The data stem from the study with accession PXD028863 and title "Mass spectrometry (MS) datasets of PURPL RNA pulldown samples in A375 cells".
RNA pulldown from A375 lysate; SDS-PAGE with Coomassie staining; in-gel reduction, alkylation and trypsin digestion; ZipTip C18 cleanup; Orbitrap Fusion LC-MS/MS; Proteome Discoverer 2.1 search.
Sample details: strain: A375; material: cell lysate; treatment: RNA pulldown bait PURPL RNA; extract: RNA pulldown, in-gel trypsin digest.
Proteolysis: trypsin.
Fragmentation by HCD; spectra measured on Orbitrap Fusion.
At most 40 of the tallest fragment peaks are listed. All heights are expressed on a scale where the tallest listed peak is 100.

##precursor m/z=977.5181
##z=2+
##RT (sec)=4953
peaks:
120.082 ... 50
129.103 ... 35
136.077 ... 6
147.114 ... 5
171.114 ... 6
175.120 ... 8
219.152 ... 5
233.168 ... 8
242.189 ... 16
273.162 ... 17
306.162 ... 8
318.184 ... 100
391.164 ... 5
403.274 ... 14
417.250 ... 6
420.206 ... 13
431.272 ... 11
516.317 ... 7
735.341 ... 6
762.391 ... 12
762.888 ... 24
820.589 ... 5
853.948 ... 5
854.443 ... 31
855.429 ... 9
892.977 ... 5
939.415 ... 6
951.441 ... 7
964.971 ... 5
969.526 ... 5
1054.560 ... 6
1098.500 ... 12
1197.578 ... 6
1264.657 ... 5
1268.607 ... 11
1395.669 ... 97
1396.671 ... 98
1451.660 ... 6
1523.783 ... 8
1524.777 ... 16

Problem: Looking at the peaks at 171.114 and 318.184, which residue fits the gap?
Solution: The residue mass of phenylalanine (F) is 147.068, which matches the gap of 147.070.

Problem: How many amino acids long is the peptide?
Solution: The peptide has 17 residues.

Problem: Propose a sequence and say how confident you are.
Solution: GLFIKPTVFSEVTDNMR (confidence 99%)

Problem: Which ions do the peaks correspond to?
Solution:
175.120	y1
306.162	y2
420.206	y3
1098.500	y9
1197.578	y10
1395.669	y12
762.391	y13(2+)
171.114	b2
318.184	b3
431.272	b4
403.274	a4
242.189	IK internal
120.082	imm. F
1396.671	y12 iso1

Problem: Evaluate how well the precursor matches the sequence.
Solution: Using the theoretical m/z of 977.5088, one obtains an error of +9.5 ppm.

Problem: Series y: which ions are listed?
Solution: y1, y2, y3, y9, y10, y12 and y13.

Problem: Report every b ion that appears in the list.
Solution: b2, b3 and b4.

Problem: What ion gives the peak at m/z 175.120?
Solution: That peak, m/z 175.120, is y1: the last residue (R), charge 1+.